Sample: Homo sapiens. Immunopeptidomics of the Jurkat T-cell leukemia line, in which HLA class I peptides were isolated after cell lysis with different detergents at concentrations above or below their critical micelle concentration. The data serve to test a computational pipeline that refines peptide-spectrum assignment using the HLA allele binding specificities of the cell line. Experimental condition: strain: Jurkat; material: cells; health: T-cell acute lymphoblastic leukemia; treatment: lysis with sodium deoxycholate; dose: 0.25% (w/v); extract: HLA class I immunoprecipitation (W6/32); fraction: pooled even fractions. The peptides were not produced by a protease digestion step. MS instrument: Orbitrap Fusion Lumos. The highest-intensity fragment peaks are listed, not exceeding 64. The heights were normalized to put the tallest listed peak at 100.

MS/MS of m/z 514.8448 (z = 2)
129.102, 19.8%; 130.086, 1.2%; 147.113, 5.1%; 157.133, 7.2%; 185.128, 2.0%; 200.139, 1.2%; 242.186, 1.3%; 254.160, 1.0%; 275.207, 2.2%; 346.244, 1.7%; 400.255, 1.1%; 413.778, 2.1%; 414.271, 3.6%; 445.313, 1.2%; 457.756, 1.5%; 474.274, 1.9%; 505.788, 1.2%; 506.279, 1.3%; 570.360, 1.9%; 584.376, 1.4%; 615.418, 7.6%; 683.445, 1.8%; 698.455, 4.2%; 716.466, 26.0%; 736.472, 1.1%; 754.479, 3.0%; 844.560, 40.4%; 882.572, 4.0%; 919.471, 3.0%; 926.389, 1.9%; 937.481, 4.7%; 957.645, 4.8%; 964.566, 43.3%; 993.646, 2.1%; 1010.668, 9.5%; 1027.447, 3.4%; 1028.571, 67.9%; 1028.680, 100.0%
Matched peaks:
* 147.113 = y1
* 275.207 = y2
* 346.244 = y3
* 445.313 = y4
* 615.418 = y6
* 716.466 = y7
* 844.560 = y8
* 957.645 = y9
* 185.128 = b2
* 414.271 = b4
* 584.376 = b6
* 683.445 = b7
* 754.479 = b8
* 882.572 = b9
* 129.102 = y1-18
* 130.086 = y1-17
* 698.455 = y7-18
* 413.778 = y8-18^2
* 736.472 = b8-18
* 157.133 = a2
* 1028.680 = parent
* 400.255 = int. LKTG
Peptide matches: {"ALKTGIVAKK": "99%"}
Chemical formula: C47H89N13O12; Theoretical neutral mass: 1027.6754 Da; Precursor mass error: -0.3 ppm; Share of listed intensity explained: 62%; Bonds covered: 8 of 9; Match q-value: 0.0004; From protein: Telomerase RNA component interacting RNase (TRIR, Q9BQ61); Residues: 126-135; Precursor neutral mass: 1027.675 Da